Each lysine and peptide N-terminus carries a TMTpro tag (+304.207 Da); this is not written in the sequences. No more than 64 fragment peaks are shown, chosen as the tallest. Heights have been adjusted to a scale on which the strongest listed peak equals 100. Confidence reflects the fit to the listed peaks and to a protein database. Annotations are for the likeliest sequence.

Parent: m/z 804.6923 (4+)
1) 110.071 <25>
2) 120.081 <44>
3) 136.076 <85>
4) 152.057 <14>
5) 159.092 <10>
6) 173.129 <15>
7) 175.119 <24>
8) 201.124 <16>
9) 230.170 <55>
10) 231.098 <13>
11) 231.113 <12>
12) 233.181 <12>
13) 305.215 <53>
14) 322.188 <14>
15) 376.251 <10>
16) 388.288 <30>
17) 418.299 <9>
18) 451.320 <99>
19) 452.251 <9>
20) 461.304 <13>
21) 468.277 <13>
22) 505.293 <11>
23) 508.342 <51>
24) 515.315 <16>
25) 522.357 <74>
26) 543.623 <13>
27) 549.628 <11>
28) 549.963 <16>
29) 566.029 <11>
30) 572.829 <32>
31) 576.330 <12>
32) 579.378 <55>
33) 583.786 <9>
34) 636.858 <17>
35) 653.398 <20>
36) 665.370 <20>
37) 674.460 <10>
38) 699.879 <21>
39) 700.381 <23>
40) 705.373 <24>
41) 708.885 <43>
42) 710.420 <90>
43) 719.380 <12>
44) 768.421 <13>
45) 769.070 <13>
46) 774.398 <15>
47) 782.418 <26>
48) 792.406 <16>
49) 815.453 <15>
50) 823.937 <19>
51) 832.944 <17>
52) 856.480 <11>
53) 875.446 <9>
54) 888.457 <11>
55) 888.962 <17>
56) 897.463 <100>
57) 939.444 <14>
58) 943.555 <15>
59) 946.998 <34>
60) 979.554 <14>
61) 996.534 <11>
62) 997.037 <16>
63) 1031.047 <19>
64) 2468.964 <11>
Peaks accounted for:
b10^2 897.463
y1 451.320
y4 710.420
imm(Y) 136.076
y2 522.357
whole tag 305.215
imm(F) 120.081
b7^2 708.885
b11^2 946.998
b4^2 572.829
b8^2 782.418
b7-18^2 M+1 700.381
b7-18^2 699.879
b6^2 665.370
y3 653.398
b9-18^2 823.937
b13-18^2 1031.047
b5^2 636.858
b9^2 832.944
b10-18^2 M+1 888.962
internal SI 201.124
b3^2 515.315
b12^2 M+1 997.037
internal SI-28 173.129
internal TE 231.098
b1 468.277
b12^2 996.534
b10-18^2 888.457
ID: YEKDQGSFTEVVSISNLGMAK [confident, 99%]
PTMs: only the fixed ones; Formula: C124[13C]21H234N28[15N]6O44S; Precursor mass error: +1.1 ppm; Share of listed intensity explained: 61%; Bond coverage: 15 of 20; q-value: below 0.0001; From protein: Cation-independent mannose-6-phosphate receptor (IGF2R, P11717); Organism: Homo sapiens; Order not fixed by the main ion series: E2-K3, S13-L17

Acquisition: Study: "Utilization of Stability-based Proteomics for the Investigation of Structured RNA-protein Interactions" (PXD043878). Sample from Homo sapiens. Sample conditions: strain: LNCaP; material: nuclear lysate. Enzyme: trypsin. For these measurements the instrument was Orbitrap Exploris 480 and fragmentation was done by HCD.